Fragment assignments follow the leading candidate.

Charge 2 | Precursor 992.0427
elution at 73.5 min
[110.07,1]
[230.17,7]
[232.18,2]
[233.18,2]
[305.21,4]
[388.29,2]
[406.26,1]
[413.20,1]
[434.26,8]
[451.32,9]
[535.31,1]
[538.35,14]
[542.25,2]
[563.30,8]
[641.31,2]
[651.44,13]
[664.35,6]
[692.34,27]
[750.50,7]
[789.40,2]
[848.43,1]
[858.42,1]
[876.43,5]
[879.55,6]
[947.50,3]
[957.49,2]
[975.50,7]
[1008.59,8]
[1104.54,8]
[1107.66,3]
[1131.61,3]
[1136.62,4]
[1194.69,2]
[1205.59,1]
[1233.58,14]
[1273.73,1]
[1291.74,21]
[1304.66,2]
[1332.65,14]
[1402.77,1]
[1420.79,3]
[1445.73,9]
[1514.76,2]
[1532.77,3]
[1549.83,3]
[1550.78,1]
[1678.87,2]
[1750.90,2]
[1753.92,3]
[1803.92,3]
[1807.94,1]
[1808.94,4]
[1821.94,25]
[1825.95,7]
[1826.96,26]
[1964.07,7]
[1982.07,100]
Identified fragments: 451.32 y_1, 538.35 y_2, 651.44 y_3, 750.50 y_4, 879.55 y_5, 1008.59 y_6, 1107.66 y_7, 1194.69 y_8, 1291.74 y_9, 1420.79 y_10, 1549.83 y_11, 434.26 b_1, 563.30 b_2, 692.34 b_3, 789.40 b_4, 876.43 b_5, 975.50 b_6, 1104.54 b_7, 1233.58 b_8, 1332.65 b_9, 1445.73 b_10, 1532.77 b_11, 1273.73 y_9-H2O, 1402.77 y_10-H2O, 858.42 b_5-H2O, 957.49 b_6-H2O, 1514.76 b_11-H2O, 406.26 a_1, 535.31 a_2, 664.35 a_3, 848.43 a_5, 947.50 a_6, 1205.59 a_8, 1304.66 a_9, 413.20 int. EPSV, 542.25 int. PSVEE, 641.31 int. PSVEEV, 305.21 whole tag
Likeliest peptide: [+304.2071]-EEEPSVEEVLSK[+304.2071], probability 99%
Molecular formula: C74[13C]14H145N15[15N]4O31; Monoisotopic mass: 1982.0705 Da; Error: +0.2 ppm; Cleavages seen: 11 of 11; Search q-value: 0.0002; Taxon: Rattus norvegicus

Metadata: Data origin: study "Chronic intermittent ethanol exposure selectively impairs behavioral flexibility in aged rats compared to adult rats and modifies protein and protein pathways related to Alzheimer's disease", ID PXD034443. Sample from Rattus norvegicus. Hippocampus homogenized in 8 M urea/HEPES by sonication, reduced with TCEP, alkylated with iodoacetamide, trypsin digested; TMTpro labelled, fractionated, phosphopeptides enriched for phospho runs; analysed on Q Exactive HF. Sample details: material: hippocampus; time: young adult (8 weeks old at start); tmt mix: ethanol gavage and water gavage rats; fraction: 10. Protease used: trypsin. Run on Q Exactive HF.